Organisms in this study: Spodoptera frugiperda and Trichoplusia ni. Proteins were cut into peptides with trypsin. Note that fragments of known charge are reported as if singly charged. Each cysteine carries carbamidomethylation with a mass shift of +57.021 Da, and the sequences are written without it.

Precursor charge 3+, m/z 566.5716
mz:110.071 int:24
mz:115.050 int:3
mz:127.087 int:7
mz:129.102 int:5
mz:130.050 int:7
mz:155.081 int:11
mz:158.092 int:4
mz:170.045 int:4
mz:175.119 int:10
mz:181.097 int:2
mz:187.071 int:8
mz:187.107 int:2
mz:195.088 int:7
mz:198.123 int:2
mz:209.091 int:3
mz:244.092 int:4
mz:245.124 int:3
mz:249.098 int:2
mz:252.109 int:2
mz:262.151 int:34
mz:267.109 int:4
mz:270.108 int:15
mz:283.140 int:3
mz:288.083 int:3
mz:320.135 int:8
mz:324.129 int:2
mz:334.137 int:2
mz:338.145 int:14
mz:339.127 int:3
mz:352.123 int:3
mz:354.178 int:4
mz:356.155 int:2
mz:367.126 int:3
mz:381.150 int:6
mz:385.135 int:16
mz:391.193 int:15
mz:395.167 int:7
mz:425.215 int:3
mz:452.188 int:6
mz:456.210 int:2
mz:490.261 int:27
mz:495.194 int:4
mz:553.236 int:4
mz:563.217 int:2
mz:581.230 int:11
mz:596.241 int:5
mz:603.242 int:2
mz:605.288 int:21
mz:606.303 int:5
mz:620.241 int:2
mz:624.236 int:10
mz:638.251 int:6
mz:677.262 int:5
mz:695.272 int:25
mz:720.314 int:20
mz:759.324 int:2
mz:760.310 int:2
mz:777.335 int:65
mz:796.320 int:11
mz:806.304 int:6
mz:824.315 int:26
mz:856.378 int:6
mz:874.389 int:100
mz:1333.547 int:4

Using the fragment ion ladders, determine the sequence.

Neutral mass 1696.693 Da (precursor m/z 566.5716, 3+).

y ions in order from the C-terminus, measured from water plus a proton (19.018):
y1 175.119: +156.101 = R
y2 262.151: +87.032 = S
y3 391.193: +129.042 = E
y4 490.261: +99.068 = V
y5 605.288: +115.027 = D
y6 720.314: +115.026 = D
y7 777.335: +57.021 = G
y8 874.389: +97.054 = P
Taking the last y ion from MH+ leaves 823.31 = a gap of unknown composition

b series, N-terminal residue first, counted from a proton (1.007):
b(n) 338.145: +337.138 = a gap of unknown composition
b(n) 395.167: +57.022 = G
b(n) 452.188: +57.021 = G
b(n) 581.230: +129.042 = E
b(n) 638.251: +57.021 = G
b(n) 695.272: +57.021 = G
b(n) 824.315: +129.043 = E

Together the steps give (337.138 Da)GGEGGEPGDDVESR, with each open stretch written as its mass.

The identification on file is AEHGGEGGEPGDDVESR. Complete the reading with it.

The gap of 337.138 is AEH, calculated 337.139.
Whole peptide: calculated 1696.692 Da, measured 1696.693.

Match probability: 99%
Interpreted peaks: 110.071 Imm-H, 115.050 int GG, 127.087 int PG-28, 155.081 int PG, 158.092 y1-17, 175.119 y1, 187.071 int GE, 195.088 int HG, 244.092 int GGE, 245.124 y2-17, 249.098 int EH-18, 252.109 int HGG, 262.151 y2, 267.109 int EH, 270.108 int PGD, 288.083 int GDD, 320.135 b3-18, 324.129 int EHG, 338.145 b3, 381.150 int EHGG, 385.135 int PGDD, 391.193 y3, 395.167 b4, 452.188 b5, 490.261 y4, 553.236 a6, 563.217 b6-18, 581.230 b6, 605.288 y5, 620.241 b7-18, 638.251 b7, 677.262 b8-18, 695.272 b8, 720.314 y6, 759.324 y7-18, 760.310 y7-17, 777.335 y7, 796.320 a9, 806.304 b9-18, 824.315 b9, 856.378 y8-18, 874.389 y8